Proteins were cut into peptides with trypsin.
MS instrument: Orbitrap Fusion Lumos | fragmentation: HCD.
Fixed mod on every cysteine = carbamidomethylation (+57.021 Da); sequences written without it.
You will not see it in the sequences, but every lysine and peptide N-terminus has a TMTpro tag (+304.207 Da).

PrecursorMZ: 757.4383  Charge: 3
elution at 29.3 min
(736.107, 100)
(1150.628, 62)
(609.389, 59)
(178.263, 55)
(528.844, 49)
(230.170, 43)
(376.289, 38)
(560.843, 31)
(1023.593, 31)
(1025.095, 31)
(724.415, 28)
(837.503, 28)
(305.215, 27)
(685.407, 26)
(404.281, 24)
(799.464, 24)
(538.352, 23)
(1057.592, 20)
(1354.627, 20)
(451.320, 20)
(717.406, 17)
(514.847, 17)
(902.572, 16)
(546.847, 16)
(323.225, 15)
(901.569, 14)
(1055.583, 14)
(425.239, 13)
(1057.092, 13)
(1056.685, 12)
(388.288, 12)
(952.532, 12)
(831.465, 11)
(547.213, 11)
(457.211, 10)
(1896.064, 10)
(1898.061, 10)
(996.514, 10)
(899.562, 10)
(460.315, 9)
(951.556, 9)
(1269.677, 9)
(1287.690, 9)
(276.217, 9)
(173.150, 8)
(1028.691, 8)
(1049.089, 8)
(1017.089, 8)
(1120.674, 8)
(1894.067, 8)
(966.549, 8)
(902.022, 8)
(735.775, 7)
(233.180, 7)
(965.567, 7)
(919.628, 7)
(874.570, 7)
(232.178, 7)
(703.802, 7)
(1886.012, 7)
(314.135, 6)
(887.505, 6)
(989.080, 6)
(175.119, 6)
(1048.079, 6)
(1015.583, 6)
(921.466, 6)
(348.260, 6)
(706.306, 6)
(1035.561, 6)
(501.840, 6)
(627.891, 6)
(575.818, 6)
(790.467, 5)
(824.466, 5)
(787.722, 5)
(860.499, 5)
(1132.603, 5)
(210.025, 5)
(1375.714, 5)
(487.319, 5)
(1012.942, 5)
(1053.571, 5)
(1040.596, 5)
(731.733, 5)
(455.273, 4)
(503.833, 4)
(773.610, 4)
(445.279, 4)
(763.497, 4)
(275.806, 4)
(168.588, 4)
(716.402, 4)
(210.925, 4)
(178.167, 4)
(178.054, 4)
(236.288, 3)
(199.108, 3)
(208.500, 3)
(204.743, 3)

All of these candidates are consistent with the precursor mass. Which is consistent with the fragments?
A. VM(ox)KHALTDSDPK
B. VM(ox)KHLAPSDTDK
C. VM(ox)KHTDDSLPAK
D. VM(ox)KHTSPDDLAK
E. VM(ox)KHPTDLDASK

Answer: E
b and y ions that find a matching peak: 8 for A, 8 for B, 8 for C, 8 for D and 16 for E.

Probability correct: 99%
Interpreted peaks:
305.215 cleaved tag
314.135 int(PTD)
376.289 a1
404.281 b1
451.320 y1
487.319 b2-64
538.352 y2
560.843 b4^2+
575.818 y8^2+
609.389 y3
717.406 b7^2+
724.415 y4
736.107 precursor-64^3+
831.465 b9^2+
837.503 y5
860.499 y10^2+
919.628 b3-64
952.532 y6
1035.561 y7-18
1053.571 y7
1056.685 b4-64
1120.674 b4
1132.603 y8-18
1150.628 y8
1269.677 y9-18
1287.690 y9